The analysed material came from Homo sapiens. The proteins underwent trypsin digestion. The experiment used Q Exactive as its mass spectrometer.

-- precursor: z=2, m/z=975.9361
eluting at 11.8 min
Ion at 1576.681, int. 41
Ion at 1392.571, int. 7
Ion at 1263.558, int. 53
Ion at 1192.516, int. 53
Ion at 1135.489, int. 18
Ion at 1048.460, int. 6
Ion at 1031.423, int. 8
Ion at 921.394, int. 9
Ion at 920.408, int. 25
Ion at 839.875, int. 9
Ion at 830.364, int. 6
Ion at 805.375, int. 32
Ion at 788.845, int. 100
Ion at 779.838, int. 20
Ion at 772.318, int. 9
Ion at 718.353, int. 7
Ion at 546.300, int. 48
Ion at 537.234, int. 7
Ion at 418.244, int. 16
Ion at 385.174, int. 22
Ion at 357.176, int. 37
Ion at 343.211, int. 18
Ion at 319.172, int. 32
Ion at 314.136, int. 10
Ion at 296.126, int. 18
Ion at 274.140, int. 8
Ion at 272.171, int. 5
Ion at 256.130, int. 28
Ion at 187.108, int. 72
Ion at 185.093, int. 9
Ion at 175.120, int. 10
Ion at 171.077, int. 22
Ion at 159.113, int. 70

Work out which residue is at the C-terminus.
Arginine (R)

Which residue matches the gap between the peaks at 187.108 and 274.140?
The gap comes to 87.032. The residue that fits is serine (S), residue mass 87.032.

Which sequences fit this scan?
SVSTPSEAGSQDSGDGAVGSR
Assignment confidence: 99%
Other possibilities: -

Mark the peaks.
m/z 175.12: y(1)
m/z 319.17: y(3)
m/z 418.24: y(4)
m/z 546.30: y(6)
m/z 718.35: y(8)
m/z 805.38: y(9)
m/z 920.41: y(10)
m/z 1048.46: y(11)
m/z 1135.49: y(12)
m/z 1192.52: y(13)
m/z 1263.56: y(14)
m/z 1576.68: y(17)
m/z 788.85: y(17)^2
m/z 187.11: b(2)
m/z 274.14: b(3)
m/z 779.84: y(17)-H2O^2
m/z 830.36: y(18)-H2O^2
m/z 256.13: b(3)-H2O
m/z 357.18: b(4)-H2O
m/z 159.11: a(2)
m/z 185.09: int(PS)
m/z 296.13: int(PSE-H2O)
m/z 314.14: int(PSE)
m/z 385.17: int(PSEA)

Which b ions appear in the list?
b2 and b3.